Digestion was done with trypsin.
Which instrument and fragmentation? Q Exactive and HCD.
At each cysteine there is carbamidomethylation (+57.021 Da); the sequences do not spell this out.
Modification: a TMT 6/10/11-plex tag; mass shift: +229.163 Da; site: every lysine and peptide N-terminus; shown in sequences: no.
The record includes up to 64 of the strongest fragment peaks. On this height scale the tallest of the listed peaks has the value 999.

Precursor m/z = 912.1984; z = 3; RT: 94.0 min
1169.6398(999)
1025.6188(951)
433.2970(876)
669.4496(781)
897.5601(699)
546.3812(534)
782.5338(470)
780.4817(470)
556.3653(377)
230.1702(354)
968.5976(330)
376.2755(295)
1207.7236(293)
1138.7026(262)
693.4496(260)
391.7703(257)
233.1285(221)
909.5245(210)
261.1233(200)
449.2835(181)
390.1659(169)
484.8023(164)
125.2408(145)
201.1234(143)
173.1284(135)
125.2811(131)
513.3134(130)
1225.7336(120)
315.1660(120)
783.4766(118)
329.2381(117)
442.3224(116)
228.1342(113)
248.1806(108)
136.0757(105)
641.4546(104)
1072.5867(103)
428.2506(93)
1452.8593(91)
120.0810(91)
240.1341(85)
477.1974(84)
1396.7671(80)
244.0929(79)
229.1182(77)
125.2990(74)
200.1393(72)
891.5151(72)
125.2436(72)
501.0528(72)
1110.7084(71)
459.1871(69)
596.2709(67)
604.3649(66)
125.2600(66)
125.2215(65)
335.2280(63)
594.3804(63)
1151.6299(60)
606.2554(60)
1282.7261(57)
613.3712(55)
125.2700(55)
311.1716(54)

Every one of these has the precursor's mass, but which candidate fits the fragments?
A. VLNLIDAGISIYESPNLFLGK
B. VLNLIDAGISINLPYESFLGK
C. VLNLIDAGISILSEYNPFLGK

B, that is, VLNLIDAGISINLPYESFLGK.

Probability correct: 0.99
Assignments: y1 at 376.28; y2 at 433.30; y3 at 546.38; y4 at 693.45; y5 at 780.48; y6 at 909.52; y7 at 1072.59; y8 at 1169.64; y9 at 1282.73; y10 at 1396.77; b1 at 329.24; b2 at 442.32; b3 at 556.37; b4 at 669.45; b5 at 782.53; b6 at 897.56; b7 at 968.60; b8 at 1025.62; b9 at 1138.70; b10 at 1225.73; b12 at 1452.86; y6-H2O at 891.52; y8-H2O at 1151.63; b10-H2O at 1207.72; a4 at 641.45; a9 at 1110.71; int IS-CO at 173.13; int LN-CO at 200.14; int IS at 201.12; int LN at 228.13; int ID at 229.12; int PY-CO at 233.13; int DAG at 244.09; int PY at 261.12; int SIN at 315.17; int PYE at 390.17; int ISIN at 428.25; int PYES at 477.20; imm(F) at 120.08; imm(Y) at 136.08; cleaved tag at 230.17